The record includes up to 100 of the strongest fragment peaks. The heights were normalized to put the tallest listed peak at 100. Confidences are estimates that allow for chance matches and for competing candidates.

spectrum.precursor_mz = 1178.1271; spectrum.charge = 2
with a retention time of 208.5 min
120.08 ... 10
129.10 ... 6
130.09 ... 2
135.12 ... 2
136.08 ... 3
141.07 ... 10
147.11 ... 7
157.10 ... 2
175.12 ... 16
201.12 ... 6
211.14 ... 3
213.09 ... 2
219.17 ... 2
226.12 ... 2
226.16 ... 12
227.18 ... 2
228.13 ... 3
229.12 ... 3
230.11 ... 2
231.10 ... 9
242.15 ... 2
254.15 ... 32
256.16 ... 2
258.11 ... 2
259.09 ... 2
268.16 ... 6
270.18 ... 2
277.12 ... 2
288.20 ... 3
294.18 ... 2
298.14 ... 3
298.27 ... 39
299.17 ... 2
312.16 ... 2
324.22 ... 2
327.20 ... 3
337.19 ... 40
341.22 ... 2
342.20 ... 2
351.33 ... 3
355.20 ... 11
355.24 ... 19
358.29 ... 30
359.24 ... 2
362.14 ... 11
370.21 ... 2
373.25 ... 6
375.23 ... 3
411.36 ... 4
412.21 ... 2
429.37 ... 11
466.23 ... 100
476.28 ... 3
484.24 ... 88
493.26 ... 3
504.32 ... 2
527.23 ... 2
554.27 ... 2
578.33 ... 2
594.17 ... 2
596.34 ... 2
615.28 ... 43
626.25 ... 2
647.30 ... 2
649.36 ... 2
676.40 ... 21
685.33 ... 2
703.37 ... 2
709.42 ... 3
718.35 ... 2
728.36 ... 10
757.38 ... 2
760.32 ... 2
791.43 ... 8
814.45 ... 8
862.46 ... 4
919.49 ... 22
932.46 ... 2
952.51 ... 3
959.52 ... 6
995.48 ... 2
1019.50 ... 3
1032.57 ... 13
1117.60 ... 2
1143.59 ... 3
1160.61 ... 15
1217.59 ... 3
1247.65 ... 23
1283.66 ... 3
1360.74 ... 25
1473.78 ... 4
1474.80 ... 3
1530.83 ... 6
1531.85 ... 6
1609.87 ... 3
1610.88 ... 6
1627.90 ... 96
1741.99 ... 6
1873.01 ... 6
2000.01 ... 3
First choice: (carb)-PITEMLPGILSQLGADSLTSLR (prob. 99%)
Monoisotopic mass: 2354.2515 Da
Share of listed intensity explained: 72%
Cleavages seen: 19 of 21
Protein: Transcription factor BTF3 homolog 4 (BTF3L4, Q96K17)
Location: 93-114
Measured neutral mass: 2354.240 Da
Peak annotations:
* 141.07 = b1
* 175.12 = y1
* 201.12 = internal LS
* 211.14 = internal LP
* 213.09 = internal TE-H2O
* 226.16 = a2
* 227.18 = internal IL
* 231.10 = internal TE
* 242.15 = internal QL
* 254.15 = b2
* 268.16 = internal LPG
* 288.20 = y2
* 299.17 = internal QLG
* 327.20 = a3
* 337.19 = b3-H2O
* 355.20 = b3
* 362.14 = internal TEM
* 370.21 = internal QLGA
* 375.23 = y3
* 466.23 = b4-H2O
* 476.28 = y4
* 484.24 = b4
* 596.34 = internal PGILSQ
* 615.28 = b5
* 676.40 = y6
* 728.36 = b6
* 791.43 = y7
* 814.45 = y16++
* 862.46 = y8
* 919.49 = y9
* 1032.57 = y10
* 1143.59 = y11-NH3
* 1160.61 = y11
* 1247.65 = y12
* 1360.74 = y13
* 1530.83 = y15
* 1609.87 = y16-H2O
* 1610.88 = y16-NH3
* 1627.90 = y16

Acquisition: The sample comes from Homo sapiens. Sample conditions: run type: fraction series; strain: HEK293; material: cells; dose: 250 µg peptide; fraction: 01. The peptides result from digestion with trypsin. Precursors were fragmented using HCD.